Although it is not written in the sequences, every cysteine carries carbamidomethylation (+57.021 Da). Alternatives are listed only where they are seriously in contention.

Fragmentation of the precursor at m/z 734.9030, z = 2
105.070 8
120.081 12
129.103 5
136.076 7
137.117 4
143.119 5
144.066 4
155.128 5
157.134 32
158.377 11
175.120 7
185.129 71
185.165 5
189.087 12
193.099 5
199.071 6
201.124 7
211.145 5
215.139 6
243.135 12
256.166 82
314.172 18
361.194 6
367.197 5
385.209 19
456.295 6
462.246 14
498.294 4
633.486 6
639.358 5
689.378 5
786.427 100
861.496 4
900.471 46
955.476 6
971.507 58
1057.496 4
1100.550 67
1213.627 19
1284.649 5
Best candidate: ALALEANPNLTWR (prob. 0.99)
Chemical formula: C66H105N19O19 | Mass error: +5.5 ppm | Intensity explained: 79% | Neutral mass: 1467.791 Da
Labelled peaks: 175.120 (y1), 462.246 (y3), 689.378 (y5), 786.427 (y6), 900.471 (y7), 971.507 (y8), 1100.550 (y9), 1213.627 (y10), 185.129 (b2), 256.166 (b3), 498.294 (b5), 157.134 (a2), 215.139 (int(LT)), 243.135 (int(LE)), 314.172 (int(ALE)), 385.209 (int(ALEA))

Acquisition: Sample organism: Homo sapiens. These are HCD spectra.